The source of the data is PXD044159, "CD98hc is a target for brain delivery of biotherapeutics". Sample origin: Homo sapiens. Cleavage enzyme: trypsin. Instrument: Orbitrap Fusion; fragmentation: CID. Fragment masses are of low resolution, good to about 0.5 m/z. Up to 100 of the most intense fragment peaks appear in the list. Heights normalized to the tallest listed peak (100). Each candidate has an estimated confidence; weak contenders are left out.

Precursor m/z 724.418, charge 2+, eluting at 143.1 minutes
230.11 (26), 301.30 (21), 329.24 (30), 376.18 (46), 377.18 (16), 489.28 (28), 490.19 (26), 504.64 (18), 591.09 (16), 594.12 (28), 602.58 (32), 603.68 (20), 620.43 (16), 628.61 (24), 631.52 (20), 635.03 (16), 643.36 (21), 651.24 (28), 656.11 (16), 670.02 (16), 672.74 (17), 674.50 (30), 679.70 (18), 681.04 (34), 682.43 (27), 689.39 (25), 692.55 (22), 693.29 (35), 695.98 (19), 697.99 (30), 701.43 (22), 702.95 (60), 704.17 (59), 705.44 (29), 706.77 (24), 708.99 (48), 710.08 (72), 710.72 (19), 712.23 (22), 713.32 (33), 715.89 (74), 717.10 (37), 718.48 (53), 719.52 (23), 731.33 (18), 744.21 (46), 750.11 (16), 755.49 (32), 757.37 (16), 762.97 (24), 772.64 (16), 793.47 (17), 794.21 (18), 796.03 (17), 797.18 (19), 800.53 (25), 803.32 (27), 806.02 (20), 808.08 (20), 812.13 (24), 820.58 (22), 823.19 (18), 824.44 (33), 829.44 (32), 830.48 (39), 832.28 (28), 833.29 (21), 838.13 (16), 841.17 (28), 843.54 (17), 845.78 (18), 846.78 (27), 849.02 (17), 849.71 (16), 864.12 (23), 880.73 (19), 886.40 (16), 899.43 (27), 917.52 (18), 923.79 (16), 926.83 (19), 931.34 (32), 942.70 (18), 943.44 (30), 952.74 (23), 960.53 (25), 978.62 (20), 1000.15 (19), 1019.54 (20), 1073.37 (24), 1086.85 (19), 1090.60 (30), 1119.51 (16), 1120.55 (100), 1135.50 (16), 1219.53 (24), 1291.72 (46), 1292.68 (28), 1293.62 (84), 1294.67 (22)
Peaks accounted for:
a1	301.30
b1	329.24
y4-NH3	489.28
y6-NH3	701.43
b4-NH3	713.32
y6	718.48
y6 isotope	719.52
b5	829.44
y7	832.28
b6	942.70
y9	1119.51
Putative peptide: [TMT6plex]-VTWNVLFSPR (tentative)